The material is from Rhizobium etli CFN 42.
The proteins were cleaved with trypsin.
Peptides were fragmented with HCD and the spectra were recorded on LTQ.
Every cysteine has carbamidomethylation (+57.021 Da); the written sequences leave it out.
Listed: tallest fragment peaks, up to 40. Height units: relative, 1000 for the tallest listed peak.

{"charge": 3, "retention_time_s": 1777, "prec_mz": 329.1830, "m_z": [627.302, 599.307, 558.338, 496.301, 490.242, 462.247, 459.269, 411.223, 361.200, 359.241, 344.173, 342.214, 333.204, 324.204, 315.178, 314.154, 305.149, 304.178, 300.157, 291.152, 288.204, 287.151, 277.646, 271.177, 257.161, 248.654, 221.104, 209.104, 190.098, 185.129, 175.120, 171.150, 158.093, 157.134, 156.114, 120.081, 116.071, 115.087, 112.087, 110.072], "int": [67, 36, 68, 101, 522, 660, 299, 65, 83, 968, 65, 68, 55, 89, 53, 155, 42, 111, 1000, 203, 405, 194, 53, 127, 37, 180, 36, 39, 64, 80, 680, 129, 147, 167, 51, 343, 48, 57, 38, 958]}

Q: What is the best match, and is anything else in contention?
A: FRGEHALR
Certainty: confident

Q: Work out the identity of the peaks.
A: {"imm(H)": 110.072, "imm(R-NH3)": 112.087, "imm(F)": 120.081, "int AL-CO": 157.134, "y1-NH3": 158.093, "y1": 175.120, "int AL": 185.129, "int HA": 209.104, "y4++": 248.654, "y2-NH3": 271.177, "b2-NH3": 287.151, "y2": 288.204, "b2": 304.178, "b5-H2O++": 305.149, "b5++": 314.154, "a3": 333.204, "y3-NH3": 342.214, "b3-NH3": 344.173, "y3": 359.241, "b3": 361.200, "y7-NH3++": 411.223, "a4": 462.247, "b4": 490.242, "y4": 496.301, "a5": 599.307, "b5": 627.302}

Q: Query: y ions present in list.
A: y1, y2, y3 and y4.

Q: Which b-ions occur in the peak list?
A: b2, b3, b4 and b5.